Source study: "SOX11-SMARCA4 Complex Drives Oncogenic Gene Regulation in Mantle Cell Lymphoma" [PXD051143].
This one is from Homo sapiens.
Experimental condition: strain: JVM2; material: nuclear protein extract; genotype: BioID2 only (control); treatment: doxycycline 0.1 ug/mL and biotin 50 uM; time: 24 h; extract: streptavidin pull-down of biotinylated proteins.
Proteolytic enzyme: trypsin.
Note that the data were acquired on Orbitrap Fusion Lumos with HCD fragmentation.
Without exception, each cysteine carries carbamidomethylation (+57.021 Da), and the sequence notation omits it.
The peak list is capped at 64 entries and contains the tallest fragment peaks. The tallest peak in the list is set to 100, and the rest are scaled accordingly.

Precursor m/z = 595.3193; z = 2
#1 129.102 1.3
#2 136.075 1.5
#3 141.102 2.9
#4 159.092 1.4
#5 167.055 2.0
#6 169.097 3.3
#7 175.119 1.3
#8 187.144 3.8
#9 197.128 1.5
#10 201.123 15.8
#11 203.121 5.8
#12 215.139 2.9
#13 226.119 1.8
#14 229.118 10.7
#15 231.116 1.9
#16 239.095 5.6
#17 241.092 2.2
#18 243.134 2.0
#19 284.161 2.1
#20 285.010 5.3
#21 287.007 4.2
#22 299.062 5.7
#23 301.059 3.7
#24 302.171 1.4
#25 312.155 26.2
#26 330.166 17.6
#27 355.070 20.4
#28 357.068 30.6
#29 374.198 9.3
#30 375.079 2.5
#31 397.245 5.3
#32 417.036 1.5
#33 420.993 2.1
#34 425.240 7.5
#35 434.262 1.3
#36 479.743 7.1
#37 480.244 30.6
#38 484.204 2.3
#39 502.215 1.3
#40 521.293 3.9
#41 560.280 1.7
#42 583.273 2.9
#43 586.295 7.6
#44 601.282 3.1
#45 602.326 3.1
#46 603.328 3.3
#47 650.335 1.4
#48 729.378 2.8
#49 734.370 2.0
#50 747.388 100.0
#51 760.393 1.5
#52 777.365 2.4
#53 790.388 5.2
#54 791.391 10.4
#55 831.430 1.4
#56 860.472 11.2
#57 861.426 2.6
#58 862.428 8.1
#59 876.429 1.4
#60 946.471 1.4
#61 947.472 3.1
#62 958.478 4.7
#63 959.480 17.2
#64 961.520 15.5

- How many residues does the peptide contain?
  It contains 11 residues.

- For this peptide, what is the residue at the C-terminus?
  K, that is, lysine.

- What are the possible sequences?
  DLTIPESSTVK
Confidence: 0.99
Other contenders: none close

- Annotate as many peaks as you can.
  y1-H2O at 129.10 | internal-LT-CO at 187.14 | internal-LT-H2O at 197.13 | a2 at 201.12 | internal-LT at 215.14 | b2 at 229.12 | a3 at 302.17 | b3-H2O at 312.16 | b3 at 330.17 | y7 2+ at 374.20 | b4-H2O at 425.24 | y4 at 434.26 | internal-PESST at 502.22 | y5 at 521.29 | internal-PESSTV at 601.28 | y6 at 650.34 | y7-H2O at 729.38 | y7 at 747.39 | y8 at 860.47 | y9 at 961.52
Looks chimeric with: MVPAGMGAGLER (2+, m/z 594.80): y1 at 175.12 | b2 at 231.12 | y6 at 602.33 | y8 at 790.39 | y9 at 861.43 | y10 at 958.48